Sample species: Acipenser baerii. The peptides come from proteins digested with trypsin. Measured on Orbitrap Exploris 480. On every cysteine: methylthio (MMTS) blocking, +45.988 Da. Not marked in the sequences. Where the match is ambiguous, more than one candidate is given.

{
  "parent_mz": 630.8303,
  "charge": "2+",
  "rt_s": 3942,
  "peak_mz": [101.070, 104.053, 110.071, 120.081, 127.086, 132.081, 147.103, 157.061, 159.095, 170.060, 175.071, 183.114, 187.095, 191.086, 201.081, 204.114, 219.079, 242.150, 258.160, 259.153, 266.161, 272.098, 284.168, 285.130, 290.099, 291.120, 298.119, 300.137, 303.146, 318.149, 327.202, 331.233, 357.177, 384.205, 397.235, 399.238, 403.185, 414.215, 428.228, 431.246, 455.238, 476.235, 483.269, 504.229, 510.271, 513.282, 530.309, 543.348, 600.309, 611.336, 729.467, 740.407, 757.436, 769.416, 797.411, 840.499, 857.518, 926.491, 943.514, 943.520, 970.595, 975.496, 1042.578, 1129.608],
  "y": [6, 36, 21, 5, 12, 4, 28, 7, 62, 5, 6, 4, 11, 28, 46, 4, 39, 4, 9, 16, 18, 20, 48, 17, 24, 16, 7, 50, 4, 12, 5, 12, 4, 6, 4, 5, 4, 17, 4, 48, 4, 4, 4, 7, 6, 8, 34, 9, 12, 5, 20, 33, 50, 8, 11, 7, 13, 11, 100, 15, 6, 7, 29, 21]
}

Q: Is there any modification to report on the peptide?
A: Nope.

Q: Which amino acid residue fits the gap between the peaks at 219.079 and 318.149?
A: The difference is 99.070, which corresponds to valine (V), residue mass 99.068.

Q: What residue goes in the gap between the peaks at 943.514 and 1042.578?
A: The separation is 99.064, consistent with valine (V) at residue mass 99.068.

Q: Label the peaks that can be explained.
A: 284.168 [y2 +HK], 431.246 [y3 +F], 530.309 [y4 +V], 757.436 [y6 +QV], 943.514 [y7 +W], 1042.578 [y8 +V], 1129.608 [y9 +S], 219.079 [b2 +MS], 318.149 [b3 +V], 504.229 [b4 +W], 266.161 [y2-H2O], 414.215 [y3-NH3], 513.282 [y4-NH3], 740.407 [y6-NH3], 926.491 [y7-NH3], 300.137 [b3-H2O], 191.086 [a2], 476.235 [a4], 327.202 [internal-QVV], 384.205 [internal-VFH], 483.269 [internal-VVFH], 101.070 [Q immonium], 104.053 [M immonium], 110.071 [H immonium], 120.081 [F immonium]

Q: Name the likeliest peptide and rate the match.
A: MSVWQVVFHK (99%)

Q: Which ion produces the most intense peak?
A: m/z 943.514 is y7: the last 7 residues (WQVVFHK), charge 1+.

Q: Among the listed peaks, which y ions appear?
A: y2, y3, y4, y6, y7, y8 and y9.

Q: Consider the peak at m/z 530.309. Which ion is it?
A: The peak at m/z 530.309 comes from y4, that is, the last 4 residues (VFHK), charge 1+.

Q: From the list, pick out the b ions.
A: b2, b3 and b4.